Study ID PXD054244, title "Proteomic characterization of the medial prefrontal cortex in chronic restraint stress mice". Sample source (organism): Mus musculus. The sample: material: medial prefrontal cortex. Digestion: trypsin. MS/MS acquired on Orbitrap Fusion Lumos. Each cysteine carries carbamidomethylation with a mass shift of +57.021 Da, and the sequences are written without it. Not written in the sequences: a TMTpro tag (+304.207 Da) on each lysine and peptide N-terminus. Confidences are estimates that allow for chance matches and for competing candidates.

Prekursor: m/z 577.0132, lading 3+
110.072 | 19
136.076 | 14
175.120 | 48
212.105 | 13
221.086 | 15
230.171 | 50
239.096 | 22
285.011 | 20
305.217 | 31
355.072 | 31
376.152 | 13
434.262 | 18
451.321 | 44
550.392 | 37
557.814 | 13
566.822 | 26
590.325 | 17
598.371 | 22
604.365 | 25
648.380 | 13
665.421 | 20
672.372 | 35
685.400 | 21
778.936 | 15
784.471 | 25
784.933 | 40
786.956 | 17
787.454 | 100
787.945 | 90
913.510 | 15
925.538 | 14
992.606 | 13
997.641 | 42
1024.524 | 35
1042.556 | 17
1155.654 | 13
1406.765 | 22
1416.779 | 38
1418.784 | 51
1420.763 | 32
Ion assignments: y1 +K (451.321), y2 +V (550.392), y3 +D (665.421), y5 +PY (925.538), b1 +E (434.262), b7 2+ (590.325), internal-PYD (376.152), immonium Y (136.076), whole tag (305.217)
Best match: ETLRPYDVK [high, 99%]
Mods: only the fixed ones; Molecular formula: C66[13C]14H131N15[15N]4O22; Precursor mass error: +6.4 ppm; Explained intensity: 18%; Cleavages seen: 5 of 8; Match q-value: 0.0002; Measured neutral mass: 1728.018 Da; Order not fixed by the main ion series: T2-R4, P5-Y6